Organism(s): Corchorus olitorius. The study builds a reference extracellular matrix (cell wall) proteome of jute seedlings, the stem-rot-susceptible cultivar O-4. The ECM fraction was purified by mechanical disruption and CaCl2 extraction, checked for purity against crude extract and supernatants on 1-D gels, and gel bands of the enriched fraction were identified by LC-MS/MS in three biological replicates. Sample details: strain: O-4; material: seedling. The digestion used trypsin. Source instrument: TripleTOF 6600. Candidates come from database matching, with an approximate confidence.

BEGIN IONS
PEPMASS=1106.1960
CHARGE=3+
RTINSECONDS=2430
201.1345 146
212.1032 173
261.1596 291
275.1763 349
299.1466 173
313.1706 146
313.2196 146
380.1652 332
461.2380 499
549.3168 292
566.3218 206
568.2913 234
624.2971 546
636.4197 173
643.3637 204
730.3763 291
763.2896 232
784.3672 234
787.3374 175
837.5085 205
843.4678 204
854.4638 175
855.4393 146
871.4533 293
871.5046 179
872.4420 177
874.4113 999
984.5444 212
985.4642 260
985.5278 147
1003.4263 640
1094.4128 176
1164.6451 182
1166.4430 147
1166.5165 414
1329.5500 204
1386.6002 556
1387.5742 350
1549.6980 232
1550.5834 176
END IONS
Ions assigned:
m/z 275.1763: y3
m/z 461.2380: y5
m/z 624.2971: y6
m/z 787.3374: y7
m/z 874.4113: y8
m/z 1003.4263: y9
m/z 1166.5165: y10
m/z 1329.5500: y11
m/z 1386.6002: y12
m/z 1549.6980: y13
m/z 261.1596: b2
m/z 871.4533: b9
m/z 984.5444: b10
m/z 985.4642: y9-H2O
m/z 854.4638: b9-NH3
m/z 843.4678: a9
m/z 212.1032: GGP internal
m/z 872.4420: b9 isotope
Interpretation: LFASQGGPIILAQVENEYGYYESYYGEGAK
Chance of being right: 0.90
Lower-ranked matches: none
Modified residues: none; Formula: C153H218N34O49; Error: +1.5 ppm; Explained intensity: 59%; Backbone bonds with an ion: 13 of 29; Observed mass: 3315.566 Da; Order taken from the database: L1-F2, A3-I9, L11-E17, G26-E27, G28-K30